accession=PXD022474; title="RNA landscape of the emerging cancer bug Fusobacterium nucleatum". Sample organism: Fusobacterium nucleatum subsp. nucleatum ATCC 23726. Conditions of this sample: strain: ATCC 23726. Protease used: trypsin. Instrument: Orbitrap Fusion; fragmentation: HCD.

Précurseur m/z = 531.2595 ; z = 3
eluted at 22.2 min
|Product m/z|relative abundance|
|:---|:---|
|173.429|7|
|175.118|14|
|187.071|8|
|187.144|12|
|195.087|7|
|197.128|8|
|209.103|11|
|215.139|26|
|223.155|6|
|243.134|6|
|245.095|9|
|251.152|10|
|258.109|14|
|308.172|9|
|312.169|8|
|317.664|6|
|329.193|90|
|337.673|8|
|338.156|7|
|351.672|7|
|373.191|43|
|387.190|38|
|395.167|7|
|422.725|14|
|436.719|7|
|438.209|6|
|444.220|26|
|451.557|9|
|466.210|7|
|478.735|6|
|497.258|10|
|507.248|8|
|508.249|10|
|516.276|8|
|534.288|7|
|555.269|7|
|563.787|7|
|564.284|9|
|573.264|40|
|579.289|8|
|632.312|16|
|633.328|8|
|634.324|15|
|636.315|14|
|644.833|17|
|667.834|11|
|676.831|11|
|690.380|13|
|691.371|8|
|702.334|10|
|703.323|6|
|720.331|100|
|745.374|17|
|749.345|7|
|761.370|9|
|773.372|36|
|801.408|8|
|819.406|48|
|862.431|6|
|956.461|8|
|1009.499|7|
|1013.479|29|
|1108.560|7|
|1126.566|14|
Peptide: AGEAHLGHVFEDGPR
Match probability: 0.99
Mods: none; Formula: C69H102N22O22; Calculated monoisotopic mass: 1590.7539 Da; Bond coverage: 11 of 14; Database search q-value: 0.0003; Protein: Multifunctional fusion protein (msrB, D5RDT2); Protein's organism: Fusobacterium nucleatum; Neutral mass: 1590.757 Da
Annotation: y6 at 720.331 | y3 at 329.193 | y7 at 819.406 | y5 at 573.264 | b8++ at 387.190 | b8 at 773.372 | y9 at 1013.479 | y4 at 444.220 | a8 at 745.374 | y11++ at 632.312 | b7 at 636.315 | b3 at 258.109 | y10 at 1126.566 | y1 at 175.118 | y12++ at 667.834 | AH internal at 209.103 | HL internal at 251.152 | HLG internal at 308.172 | y10++ M+1 at 564.284 | y3-NH3 at 312.169 | b6 at 579.289 | y9++ at 507.248 | y8 at 956.461 | GE internal at 187.071 | GH internal at 195.087 | b5 at 466.210 | b9++ at 436.719 | y10-H2O at 1108.560 | y10++ at 563.787 | GEAH internal at 395.167 | y10-NH3++ at 555.269 | HL-CO internal at 223.155 | a5 at 438.209 | y8++ at 478.735